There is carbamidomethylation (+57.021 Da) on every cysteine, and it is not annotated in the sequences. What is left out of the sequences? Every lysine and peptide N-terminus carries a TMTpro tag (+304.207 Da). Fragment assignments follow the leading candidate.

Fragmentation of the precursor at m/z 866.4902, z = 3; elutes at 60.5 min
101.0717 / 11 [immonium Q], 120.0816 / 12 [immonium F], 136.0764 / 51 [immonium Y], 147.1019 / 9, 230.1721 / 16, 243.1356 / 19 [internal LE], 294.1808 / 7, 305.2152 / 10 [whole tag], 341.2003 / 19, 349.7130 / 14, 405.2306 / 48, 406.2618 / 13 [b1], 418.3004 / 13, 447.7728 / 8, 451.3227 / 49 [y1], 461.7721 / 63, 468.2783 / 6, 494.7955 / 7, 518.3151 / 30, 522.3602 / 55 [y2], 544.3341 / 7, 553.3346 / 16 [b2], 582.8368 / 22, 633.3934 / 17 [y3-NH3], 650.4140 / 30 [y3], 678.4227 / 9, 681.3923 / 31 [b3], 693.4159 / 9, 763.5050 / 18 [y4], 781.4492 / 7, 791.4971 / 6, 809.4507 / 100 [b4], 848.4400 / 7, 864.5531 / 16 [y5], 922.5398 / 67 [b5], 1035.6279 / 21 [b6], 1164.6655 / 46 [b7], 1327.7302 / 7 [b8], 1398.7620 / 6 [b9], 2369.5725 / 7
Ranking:
  TFQQILEYAYTATLQAK - almost certain
Modifications: only the fixed ones | Chemical formula: C108[13C]14H191N23[15N]4O34 | Calculated mass: 2596.4398 Da | Share of listed intensity explained: 66% | Bond coverage: 14 of 16 | Taxon: Mus musculus

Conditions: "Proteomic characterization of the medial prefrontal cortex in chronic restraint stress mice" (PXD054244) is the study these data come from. Sample origin: Mus musculus. Experimental condition: material: medial prefrontal cortex. The sample was digested using trypsin. Measurements were performed with Orbitrap Fusion Lumos as the instrument.